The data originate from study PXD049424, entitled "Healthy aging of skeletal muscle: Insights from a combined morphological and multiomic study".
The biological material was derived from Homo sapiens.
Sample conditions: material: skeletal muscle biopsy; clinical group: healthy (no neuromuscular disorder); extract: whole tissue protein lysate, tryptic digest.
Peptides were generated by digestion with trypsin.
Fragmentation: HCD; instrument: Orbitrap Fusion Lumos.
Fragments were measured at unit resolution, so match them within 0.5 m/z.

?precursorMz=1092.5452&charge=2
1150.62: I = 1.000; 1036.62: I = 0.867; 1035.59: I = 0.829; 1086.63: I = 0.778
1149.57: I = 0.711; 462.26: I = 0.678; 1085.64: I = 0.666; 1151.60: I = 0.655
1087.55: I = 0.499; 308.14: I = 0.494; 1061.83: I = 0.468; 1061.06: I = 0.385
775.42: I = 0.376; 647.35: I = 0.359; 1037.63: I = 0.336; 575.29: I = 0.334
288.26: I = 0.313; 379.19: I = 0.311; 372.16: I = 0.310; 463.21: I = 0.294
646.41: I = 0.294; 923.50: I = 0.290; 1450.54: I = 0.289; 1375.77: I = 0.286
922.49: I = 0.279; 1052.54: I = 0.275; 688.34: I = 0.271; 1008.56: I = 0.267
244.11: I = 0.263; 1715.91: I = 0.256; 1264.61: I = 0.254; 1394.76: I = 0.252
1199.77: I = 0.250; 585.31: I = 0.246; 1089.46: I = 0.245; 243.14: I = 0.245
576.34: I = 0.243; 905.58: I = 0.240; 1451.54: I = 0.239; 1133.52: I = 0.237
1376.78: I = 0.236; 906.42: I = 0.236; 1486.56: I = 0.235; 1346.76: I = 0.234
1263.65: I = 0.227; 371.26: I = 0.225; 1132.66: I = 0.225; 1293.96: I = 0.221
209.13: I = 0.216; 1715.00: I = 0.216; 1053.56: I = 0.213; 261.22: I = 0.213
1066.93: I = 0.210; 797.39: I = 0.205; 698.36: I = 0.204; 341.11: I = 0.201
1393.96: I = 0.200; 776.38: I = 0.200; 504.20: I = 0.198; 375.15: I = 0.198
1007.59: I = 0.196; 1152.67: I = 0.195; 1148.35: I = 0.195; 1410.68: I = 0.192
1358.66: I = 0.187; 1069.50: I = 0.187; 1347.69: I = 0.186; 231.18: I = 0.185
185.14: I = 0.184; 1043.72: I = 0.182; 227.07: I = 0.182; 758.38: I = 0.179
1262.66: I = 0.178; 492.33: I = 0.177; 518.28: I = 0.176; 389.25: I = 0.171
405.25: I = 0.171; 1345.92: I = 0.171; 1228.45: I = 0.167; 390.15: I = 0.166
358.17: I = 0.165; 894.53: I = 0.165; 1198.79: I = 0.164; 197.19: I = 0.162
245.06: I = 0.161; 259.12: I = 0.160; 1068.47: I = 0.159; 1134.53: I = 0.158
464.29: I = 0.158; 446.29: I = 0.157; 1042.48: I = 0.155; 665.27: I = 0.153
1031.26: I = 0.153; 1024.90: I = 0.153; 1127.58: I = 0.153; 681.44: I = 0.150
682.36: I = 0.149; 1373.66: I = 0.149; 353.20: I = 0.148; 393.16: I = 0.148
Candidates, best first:
1. KIEFEQFLPMM[Oxidation]QAISNNK: 55%
2. KIEFEQFLPM[Oxidation]MQAISNNK: 45%
Positional isomers that this scan does not fully resolve.
Species: Homo sapiens; Measured neutral mass: 2183.076 Da
Peak annotations under the best match: 261.22 y2+, 375.15 y3+, 462.26 y4+, 575.29 y5+, 646.41 y6+, 1052.54 y9+, 1149.57 y10+, 1262.66 y11+, 371.26 b3+, 518.28 b4+, 647.35 b5+, 775.42 b6+, 922.49 b7+, 1035.59 b8+, 1132.66 b9+, 1263.65 b10+, 1410.68 b11+, 243.14 y2-H2O+, 244.11 y2-NH3+, 358.17 y3-NH3+, 353.20 b3-H2O+, 758.38 b6-NH3+, 894.53 a7+, 1007.59 a8+, 905.58 b15++ or b7-NH3+, 776.38 b6+ M+1, 1053.56 y9+ M+1